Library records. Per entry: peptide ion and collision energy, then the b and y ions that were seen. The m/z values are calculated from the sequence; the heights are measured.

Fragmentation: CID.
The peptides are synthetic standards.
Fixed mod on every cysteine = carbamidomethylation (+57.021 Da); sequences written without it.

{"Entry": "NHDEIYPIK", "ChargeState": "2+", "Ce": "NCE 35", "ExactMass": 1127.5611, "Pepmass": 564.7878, "mzs": [252.109, 260.197, 260.660, 305.135, 317.202, 357.250, 367.136, 386.667, 435.193, 439.237, 491.735, 496.179, 507.766, 520.313, 609.263, 633.397, 762.440, 772.326, 869.379, 877.467, 982.463, 1014.525], "intensities": [339, 27, 3, 1, 1, 393, 74, 16, 52, 1, 5, 117, 466, 234, 187, 136, 236, 461, 33, 1000, 207, 5], "assignment": ["b2", "y2", "y4^2+", "b5^2+", "y5^2+", "y3", "b3", "b6^2+", "b7^2+", "y7^2+", "b8^2+", "b4", "y8^2+", "y4", "b5", "y5", "y6", "b6", "b7", "y7", "b8", "y8"]}

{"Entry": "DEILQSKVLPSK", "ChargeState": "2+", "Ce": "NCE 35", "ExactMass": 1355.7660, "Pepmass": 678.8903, "mzs": [234.145, 245.077, 331.198, 358.161, 379.742, 407.719, 443.771, 444.282, 457.253, 471.245, 500.314, 543.350, 556.856, 562.322, 599.304, 605.838, 621.377, 671.445, 686.336, 758.477, 814.430, 886.536, 913.499, 999.620, 1026.583, 1112.704, 1123.636, 1210.668], "intensities": [85, 349, 1000, 396, 1, 3, 61, 323, 23, 149, 422, 156, 724, 5, 80, 11, 371, 161, 72, 525, 48, 477, 315, 414, 797, 43, 15, 66], "assignment": ["y2", "b2", "y3", "b3", "y7^2+", "b7^2+", "y8^2+", "y4", "b8^2+", "b4", "y9^2+", "y5", "y10^2+", "b10^2+", "b5", "b11^2+", "y11^2+", "y6", "b6", "y7", "b7", "y8", "b8", "y9", "b9", "y10", "b10", "b11"]}

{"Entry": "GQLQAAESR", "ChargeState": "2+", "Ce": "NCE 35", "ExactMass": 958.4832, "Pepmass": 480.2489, "mzs": [175.119, 186.087, 262.151, 267.138, 299.171, 331.167, 387.709, 391.194, 427.230, 451.738, 462.231, 498.267, 533.268, 569.304, 661.326, 698.347, 774.410, 785.379], "intensities": [28, 550, 290, 1, 393, 16, 396, 353, 236, 22, 907, 226, 795, 192, 974, 181, 1000, 44], "assignment": ["y1", "b2", "y2", "y5^2+", "b3", "y6^2+", "y7^2+", "y3", "b4", "y8^2+", "y4", "b5", "y5", "b6", "y6", "b7", "y7", "b8"]}